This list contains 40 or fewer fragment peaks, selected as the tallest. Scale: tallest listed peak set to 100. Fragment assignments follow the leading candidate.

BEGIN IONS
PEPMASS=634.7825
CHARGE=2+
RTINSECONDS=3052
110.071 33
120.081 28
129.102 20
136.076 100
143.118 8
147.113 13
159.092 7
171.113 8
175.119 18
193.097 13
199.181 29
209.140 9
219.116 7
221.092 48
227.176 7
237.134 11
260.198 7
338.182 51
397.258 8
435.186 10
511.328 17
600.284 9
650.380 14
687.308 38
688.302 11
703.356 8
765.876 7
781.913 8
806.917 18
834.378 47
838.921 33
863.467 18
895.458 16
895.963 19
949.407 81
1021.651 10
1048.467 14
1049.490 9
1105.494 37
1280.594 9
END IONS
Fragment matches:
175.12 y1
338.18 y2
600.28 y4
687.31 y5
834.38 y6
949.41 y7
1048.47 y8
1105.49 y9
221.09 b2
435.19 b4
193.10 a2
120.08 F immonium
136.08 Y immonium
Proposed sequence: YGVDFSFDYR, probability 99%
Elemental formula: C60H77N13O18 | Calculated monoisotopic mass: 1267.5510 Da | Backbone bonds with an ion: 8 of 9 | Cleavage: one end was not made by the enzyme

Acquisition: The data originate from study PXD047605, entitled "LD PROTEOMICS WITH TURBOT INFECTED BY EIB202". Sample origin: Scophthalmus maximus. The sample: material: liver lipid droplets; time: 48 hours post-injection; treatment: PBS injection (control). The peptides result from digestion with trypsin. For these measurements the instrument was Q Exactive HF and fragmentation was done by HCD.